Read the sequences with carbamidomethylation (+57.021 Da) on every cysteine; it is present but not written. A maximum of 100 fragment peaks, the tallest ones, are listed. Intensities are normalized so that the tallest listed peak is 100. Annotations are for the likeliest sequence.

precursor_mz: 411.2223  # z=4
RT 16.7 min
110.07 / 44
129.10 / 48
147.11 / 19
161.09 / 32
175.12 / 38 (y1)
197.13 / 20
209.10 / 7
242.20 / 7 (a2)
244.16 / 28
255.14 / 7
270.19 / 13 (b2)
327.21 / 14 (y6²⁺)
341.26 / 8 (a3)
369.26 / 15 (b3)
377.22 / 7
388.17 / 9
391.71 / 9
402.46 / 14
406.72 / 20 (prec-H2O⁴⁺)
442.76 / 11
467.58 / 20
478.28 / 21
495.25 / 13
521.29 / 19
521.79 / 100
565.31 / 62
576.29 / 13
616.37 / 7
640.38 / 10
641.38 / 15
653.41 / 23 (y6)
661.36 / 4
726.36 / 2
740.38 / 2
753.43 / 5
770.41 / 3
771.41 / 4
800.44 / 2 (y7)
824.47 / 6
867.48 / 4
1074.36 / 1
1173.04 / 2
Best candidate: RIVEQDTM(ox)PPKGVR
Match probability: 90%
Elemental formula: C69H120N22O22S
Monoisotopic mass: 1640.8668 Da
Mass error: -4.1 ppm
Matched intensity: 20%
Backbone bonds with an ion: 5 of 13
Residues the ladder does not order: R1-I2, E4-T7, P9-V13

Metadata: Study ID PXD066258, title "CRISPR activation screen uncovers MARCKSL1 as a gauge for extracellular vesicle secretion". Sample from Homo sapiens. Enzyme used for proteolysis: trypsin. Peptide fragmentation: HCD.